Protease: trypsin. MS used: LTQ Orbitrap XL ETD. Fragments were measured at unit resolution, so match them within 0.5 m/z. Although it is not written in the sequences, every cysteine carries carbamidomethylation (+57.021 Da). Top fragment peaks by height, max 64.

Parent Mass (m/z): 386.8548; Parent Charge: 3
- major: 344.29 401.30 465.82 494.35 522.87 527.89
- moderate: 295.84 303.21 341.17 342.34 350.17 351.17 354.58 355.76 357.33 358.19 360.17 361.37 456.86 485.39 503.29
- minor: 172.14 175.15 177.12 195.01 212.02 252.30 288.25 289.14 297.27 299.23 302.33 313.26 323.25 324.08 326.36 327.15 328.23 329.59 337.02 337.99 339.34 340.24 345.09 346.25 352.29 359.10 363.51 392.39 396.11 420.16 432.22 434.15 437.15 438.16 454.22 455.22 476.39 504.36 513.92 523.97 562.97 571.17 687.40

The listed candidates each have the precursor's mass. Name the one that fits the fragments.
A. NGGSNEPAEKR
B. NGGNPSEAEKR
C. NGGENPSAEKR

C. Matching b and y ions: 9 for A, 10 for B and 14 for C.

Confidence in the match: 99%
Peak labels: 172.14 -> b2, 175.15 -> y1, 295.84 -> y5++, 303.21 -> y2, 341.17 -> b4-NH3, 344.29 -> y6++, 358.19 -> b4, 392.39 -> y7-H2O++, 401.30 -> y7++, 432.22 -> y3, 465.82 -> y8++, 485.39 -> y9-H2O++ or y4-H2O, 494.35 -> y9++, 503.29 -> y4, 504.36 -> y4 isotope, 522.87 -> y10++, 687.40 -> y6